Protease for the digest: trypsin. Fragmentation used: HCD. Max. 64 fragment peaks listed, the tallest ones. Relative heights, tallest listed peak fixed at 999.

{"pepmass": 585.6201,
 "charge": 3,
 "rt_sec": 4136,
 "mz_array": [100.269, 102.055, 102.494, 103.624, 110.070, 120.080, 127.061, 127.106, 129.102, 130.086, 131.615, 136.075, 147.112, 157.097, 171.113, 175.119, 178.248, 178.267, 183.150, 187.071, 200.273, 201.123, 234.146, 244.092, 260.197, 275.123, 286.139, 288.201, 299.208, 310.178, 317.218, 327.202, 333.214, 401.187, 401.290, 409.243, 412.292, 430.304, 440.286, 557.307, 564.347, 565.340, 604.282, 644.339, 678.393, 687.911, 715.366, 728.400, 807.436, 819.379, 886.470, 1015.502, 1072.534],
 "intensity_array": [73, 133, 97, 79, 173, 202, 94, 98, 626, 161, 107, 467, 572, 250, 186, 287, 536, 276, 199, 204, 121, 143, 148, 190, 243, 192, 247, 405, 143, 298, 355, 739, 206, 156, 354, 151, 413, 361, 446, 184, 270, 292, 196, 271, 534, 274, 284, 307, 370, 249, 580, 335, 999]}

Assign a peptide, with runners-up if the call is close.
HHTIDTNEENYILR
Certainty: 99%
Lower-ranked matches: none

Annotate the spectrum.
102.055: imm E
110.070: imm H
136.075: imm Y
175.119: y1
275.123: b2
288.201: y2
401.187: b7-H2O²⁺
401.290: y3
564.347: y4
604.282: b5
678.393: y5
807.436: y6
819.379: b7

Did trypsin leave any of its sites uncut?
No missed sites.

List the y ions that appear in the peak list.
y1, y2, y3, y4, y5 and y6.

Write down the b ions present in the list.
b2, b5 and b7.